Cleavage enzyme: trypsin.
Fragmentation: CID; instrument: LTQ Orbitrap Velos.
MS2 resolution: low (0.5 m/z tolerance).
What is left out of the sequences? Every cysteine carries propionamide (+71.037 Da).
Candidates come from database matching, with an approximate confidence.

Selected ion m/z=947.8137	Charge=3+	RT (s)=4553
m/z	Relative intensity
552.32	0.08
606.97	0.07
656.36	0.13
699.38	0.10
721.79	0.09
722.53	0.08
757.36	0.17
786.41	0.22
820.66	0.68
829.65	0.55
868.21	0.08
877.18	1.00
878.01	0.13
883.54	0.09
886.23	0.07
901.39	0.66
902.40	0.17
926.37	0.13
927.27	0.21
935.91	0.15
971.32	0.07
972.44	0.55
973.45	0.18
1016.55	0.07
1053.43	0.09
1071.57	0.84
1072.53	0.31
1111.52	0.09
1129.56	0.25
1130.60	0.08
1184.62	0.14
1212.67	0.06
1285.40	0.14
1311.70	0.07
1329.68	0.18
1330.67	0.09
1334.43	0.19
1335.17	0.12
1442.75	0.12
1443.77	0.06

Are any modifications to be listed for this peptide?
Yes. On the peptide: oxidation on M23.

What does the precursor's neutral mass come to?
Applying (m/z − 1.00728) × 3 yields 2840.419 Da.

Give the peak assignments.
{"y4": 552.32, "y5": 699.38, "y6": 786.41, "y7": 901.39, "y8": 972.44, "y9": 1071.57, "y10": 1184.62, "b8": 757.36, "b11": 1016.55, "b12": 1129.56, "b14": 1329.68, "b15": 1442.75, "b15^2+": 721.79, "b17^2+": 829.65, "b18^2+": 886.23, "b19^2+": 935.91, "b20^2+": 971.32, "b26^2+": 1334.43, "y9-18": 1053.43, "b12-18": 1111.52, "b13-18": 1212.67, "b13-18^2+": 606.97, "b14-18": 1311.70, "b14-18^2+": 656.36, "b17-18^2+": 820.66, "b18-18^2+": 877.18, "y7 isotope": 902.40, "y8 isotope": 973.45, "y9 isotope": 1072.53, "b12 isotope": 1130.60, "b14 isotope": 1330.67, "b15 isotope": 1443.77}

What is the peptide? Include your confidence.
1. AVGSSQNISTAITVINTIVADSM[+15.9949]DYVR | 0.99

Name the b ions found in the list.
b8, b11, b12, b14, b15, b17, b18, b19, b20 and b26.

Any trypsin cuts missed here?
Missed sites: 0.

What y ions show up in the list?
y4, y5, y6, y7, y8, y9 and y10.